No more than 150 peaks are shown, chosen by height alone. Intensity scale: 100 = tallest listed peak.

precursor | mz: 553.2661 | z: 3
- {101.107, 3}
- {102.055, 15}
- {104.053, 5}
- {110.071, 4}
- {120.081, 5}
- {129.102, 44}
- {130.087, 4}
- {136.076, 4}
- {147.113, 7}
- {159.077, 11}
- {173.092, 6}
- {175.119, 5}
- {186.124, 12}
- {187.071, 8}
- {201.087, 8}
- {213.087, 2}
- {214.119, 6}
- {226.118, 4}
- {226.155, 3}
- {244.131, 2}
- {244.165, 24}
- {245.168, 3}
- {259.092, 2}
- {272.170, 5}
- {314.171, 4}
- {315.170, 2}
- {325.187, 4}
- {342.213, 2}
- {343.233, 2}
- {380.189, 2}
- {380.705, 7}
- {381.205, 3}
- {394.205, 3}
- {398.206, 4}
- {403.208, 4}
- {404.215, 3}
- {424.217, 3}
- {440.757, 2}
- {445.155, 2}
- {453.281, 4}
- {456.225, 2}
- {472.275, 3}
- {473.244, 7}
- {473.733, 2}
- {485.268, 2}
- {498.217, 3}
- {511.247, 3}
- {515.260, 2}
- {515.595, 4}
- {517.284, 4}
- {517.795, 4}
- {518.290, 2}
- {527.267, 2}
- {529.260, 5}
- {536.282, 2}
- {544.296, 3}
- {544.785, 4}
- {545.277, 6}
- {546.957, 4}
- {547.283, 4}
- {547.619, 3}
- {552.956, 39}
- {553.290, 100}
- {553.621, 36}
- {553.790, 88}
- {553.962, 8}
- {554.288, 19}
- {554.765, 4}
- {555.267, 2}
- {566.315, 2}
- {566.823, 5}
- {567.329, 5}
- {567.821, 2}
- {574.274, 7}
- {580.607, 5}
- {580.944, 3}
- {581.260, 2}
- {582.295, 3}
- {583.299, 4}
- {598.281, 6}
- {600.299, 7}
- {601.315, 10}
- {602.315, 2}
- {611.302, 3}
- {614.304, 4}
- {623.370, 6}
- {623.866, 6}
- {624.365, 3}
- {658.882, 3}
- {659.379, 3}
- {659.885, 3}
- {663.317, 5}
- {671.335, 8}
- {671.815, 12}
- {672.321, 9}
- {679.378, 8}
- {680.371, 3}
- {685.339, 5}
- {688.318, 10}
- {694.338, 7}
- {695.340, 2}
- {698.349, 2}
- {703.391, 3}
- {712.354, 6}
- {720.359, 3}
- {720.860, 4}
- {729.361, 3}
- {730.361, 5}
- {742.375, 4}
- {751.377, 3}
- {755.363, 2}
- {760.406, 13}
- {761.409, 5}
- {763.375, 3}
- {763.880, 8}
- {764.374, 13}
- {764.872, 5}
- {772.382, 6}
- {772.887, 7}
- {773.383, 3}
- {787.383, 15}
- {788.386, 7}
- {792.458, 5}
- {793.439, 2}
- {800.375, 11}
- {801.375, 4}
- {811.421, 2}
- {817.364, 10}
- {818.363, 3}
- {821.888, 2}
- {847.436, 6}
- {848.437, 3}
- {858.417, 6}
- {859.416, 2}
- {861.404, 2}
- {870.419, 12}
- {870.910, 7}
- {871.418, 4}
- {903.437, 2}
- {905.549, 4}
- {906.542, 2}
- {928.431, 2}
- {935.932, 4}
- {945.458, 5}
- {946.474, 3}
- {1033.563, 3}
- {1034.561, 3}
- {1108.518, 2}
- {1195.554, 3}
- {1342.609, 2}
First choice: DADKVAAEAGEEEVPK
How sure: 90%
Other candidates: none
Calculated monoisotopic mass: 1656.7843 Da; Precursor error: -4.7 ppm; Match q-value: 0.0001; Source protein: Ion transport 2 domain protein (Amuc_0236, B2UMD0); Location: 241-256; Species: Akkermansia muciniphila; Neutral mass: 1656.776 Da
Annotation: 129.102 is y1-H2O; 244.165 is y2; 787.383 is y7; 102.055 is imm E; 800.375 is b8; 159.077 is a2; 601.315 is y5; 671.335 is b7; 187.071 is b2; 600.299 is b6; 147.113 is y1; 788.386 is y7 13C; 712.354 is y6-H2O; 858.417 is y8; 772.382 is a8; 730.361 is y6; 529.260 is b5; 801.375 is b8 13C; 130.087 is y1-NH3; 226.155 is y2-H2O; 773.383 is a8 13C; 472.275 is y4; 245.168 is y2 13C; 511.247 is b5-H2O; 763.375 is y15-NH3^2; 101.107 is imm K; 602.315 is y5 13C; 859.416 is y8 13C; 928.431 is b10; 445.155 is GEEE internal; 343.233 is y3
Probable co-eluting peptide: KNVMPDGKFSYKENGNMPR [z=4] - 175.119 is y1; 272.170 is y2; 342.213 is b3; 574.274 is y5; 688.318 is y6; 817.364 is y7; 945.458 is y8; 1108.518 is y9; 1195.554 is y10

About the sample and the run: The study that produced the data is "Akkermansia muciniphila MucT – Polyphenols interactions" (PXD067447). The material is from Akkermansia muciniphila ATCC BAA-835. Experimental condition: strain: MucT (ATCC BAA-835); material: cells; medium: basal medium; treatment: vehicle control; time: 21 h. Protein cleavage by trypsin. Instrument: Orbitrap Exploris 480; fragmentation: HCD.